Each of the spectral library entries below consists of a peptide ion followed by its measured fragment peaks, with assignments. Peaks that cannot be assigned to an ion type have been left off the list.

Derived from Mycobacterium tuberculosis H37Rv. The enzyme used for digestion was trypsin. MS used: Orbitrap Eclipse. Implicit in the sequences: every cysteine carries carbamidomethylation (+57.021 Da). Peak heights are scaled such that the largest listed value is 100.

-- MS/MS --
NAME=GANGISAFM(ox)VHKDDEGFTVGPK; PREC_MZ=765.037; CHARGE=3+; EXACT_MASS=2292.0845
# m/z,abundance %,label
1192.578,15,y11
1083.503,13,b11-H2O
1064.497,14,y10
1025.995,20,y19^2
940.947,100,y17^2
908.947,52,y17-CH4SO^2
897.933,23,y16^2 13C
897.424,19,y16^2
861.914,22,y15^2
665.335,21,y12^2
301.188,22,y3
300.131,19,b4
244.165,15,y2
129.066,12,b2
120.081,16,immonium F
Probability correct: 99%

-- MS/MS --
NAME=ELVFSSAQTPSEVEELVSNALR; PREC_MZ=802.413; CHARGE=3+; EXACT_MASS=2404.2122
# m/z,abundance %,label
1442.753,19,y13
1345.703,6,y12
1276.610,8,b12
1129.615,16,y10
1030.554,55,y9
1012.534,6,y9-H2O
963.481,24,b9
945.471,15,b9-H2O
901.510,42,y8
884.473,4,y8-NH3
862.430,9,b8
772.468,43,y7
734.374,5,b7
721.878,11,y13^2
716.362,6,b7-H2O
713.367,4,y13-NH3^2
671.292,17,internal-PSEVEE
663.332,4,b6
659.385,87,y6
645.325,4,b6-H2O
576.295,5,b5
560.316,100,y5
558.291,4,b5-H2O
542.246,12,internal-PSEVE
489.269,5,b4
473.283,29,y4
471.256,6,b4-H2O
413.203,8,internal-PSEV
359.240,7,y3
358.160,6,internal-EVE
342.202,20,b3
324.192,13,b3-H2O
314.134,12,internal-PSE
296.124,11,internal-PSE-H2O
288.203,10,y2
259.092,9,internal-EE
243.133,30,b2
241.082,4,internal-EE-H2O
229.118,7,internal-EV
225.123,7,b2-H2O
215.138,26,a2
201.123,5,internal-EV-CO
187.107,4,internal-VS
185.091,4,internal-PS
175.118,15,y1
120.080,9,immonium F
Probability correct: 99%

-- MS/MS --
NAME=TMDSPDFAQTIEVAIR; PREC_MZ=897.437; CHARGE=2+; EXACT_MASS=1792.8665
# m/z,abundance %,label
1561.792,10,y14
1446.765,15,y13
1359.729,100,y12
1262.674,28,y11
1147.646,48,y10
1000.580,84,y9
929.542,76,y8
912.518,8,y8-NH3
801.484,62,y7
723.885,7,y13^2
700.437,29,y6
680.368,37,y12^2
671.365,8,y12-H2O^2
623.329,11,y11-NH3^2
587.353,31,y5
559.256,8,internal-PDFAQ
458.311,18,y4
435.156,11,b4
431.193,9,internal-PDFA
360.156,17,internal-PDF
359.241,24,y3
348.123,32,b3
233.095,20,b2
213.087,24,internal-PD
205.100,52,a2
203.066,14,internal-DS
185.092,7,internal-SP
175.119,22,y1
157.097,37,internal-SP-CO
120.081,10,immonium F
Probability correct: 99%

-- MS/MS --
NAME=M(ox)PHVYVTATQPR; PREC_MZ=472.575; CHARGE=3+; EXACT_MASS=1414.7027
# m/z,abundance %,label
826.394,11,b7-H2O
743.359,26,b6
673.365,100,y6
655.356,22,y6-H2O
644.288,46,b5
572.318,82,y5
501.280,90,y4
499.268,10,internal-HVYV
481.225,33,b4
463.215,14,b4-H2O
417.225,14,b4-CH4SO
383.203,11,y3-NH3
364.145,13,b3-H2O
272.172,50,y2
255.146,38,y2-NH3
181.097,12,b2-CH4SO
175.119,49,y1
158.092,15,y1-NH3
136.076,78,immonium Y
110.071,23,immonium H
Probability correct: 99%

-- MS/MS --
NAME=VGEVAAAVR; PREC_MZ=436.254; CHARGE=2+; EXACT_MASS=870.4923
# m/z,abundance %,label
772.431,36,y8
715.405,10,y7
586.364,25,y6
487.300,38,y5
416.264,17,y4
345.226,9,y3
286.142,12,b3
274.188,100,y2
258.145,6,a3
257.162,8,y2-NH3
175.119,48,y1
158.093,9,y1-NH3
157.097,10,b2
129.103,12,a2
Probability correct: 99%